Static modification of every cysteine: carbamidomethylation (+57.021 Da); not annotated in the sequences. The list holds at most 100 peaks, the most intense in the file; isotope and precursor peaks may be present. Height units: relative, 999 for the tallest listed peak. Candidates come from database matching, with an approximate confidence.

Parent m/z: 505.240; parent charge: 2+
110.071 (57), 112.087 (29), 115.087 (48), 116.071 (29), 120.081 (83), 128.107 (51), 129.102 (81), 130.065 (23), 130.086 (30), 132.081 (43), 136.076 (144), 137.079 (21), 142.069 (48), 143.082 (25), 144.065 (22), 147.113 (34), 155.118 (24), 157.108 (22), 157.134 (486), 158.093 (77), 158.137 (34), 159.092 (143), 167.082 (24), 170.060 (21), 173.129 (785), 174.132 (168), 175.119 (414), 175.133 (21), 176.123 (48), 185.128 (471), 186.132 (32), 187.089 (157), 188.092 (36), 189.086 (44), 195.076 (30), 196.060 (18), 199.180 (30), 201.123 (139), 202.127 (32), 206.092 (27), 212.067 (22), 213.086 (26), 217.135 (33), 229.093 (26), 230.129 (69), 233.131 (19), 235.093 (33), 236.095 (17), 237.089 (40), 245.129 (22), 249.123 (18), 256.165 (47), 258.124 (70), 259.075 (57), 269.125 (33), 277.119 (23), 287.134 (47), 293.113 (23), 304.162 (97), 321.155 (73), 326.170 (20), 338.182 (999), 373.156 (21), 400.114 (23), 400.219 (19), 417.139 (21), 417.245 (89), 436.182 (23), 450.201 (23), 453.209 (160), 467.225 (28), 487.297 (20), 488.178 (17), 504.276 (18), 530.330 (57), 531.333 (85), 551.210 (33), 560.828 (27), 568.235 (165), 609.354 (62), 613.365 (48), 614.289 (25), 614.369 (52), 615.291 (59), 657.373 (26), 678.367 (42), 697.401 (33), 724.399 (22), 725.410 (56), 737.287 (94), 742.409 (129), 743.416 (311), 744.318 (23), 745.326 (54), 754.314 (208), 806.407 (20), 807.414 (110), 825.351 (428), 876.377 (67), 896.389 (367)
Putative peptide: IAAWDDYR
Estimated probability: 99%
Could also be: nothing close
Modifications: none | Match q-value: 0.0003 | Measured neutral mass: 1008.465 Da
Peak labels:
112.087 → imm. R-NH3
115.087 → internal-AA-CO
136.076 → imm. Y
137.079 → imm. Y isotope
143.082 → internal-AA
157.108 → y1-H2O
157.134 → a2
158.093 → y1-NH3
158.137 → a2 isotope
159.092 → imm. W
175.119 → y1
176.123 → y1 isotope
185.128 → b2
186.132 → b2 isotope
230.129 → internal-AW-CO
256.165 → b3
258.124 → internal-AW
321.155 → y2-NH3
338.182 → y2
417.139 → internal-WDD
436.182 → y3-NH3
453.209 → y3
488.178 → internal-AWDD
551.210 → y4-NH3
568.235 → y4
737.287 → y5-NH3
754.314 → y5
825.351 → y6
896.389 → y7

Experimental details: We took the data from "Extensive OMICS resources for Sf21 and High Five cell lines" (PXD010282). Species in the dataset: Spodoptera frugiperda and Trichoplusia ni. Recorded for this sample: strain: Sf21; material: cells; extract: tryptic peptides, high pH reversed-phase prefractionated; method: MaxQuant Andromeda peak list, HCD FTMS. Cleaved with trypsin. Where isotope peaks gave a fragment's charge, it was converted to its singly charged m/z.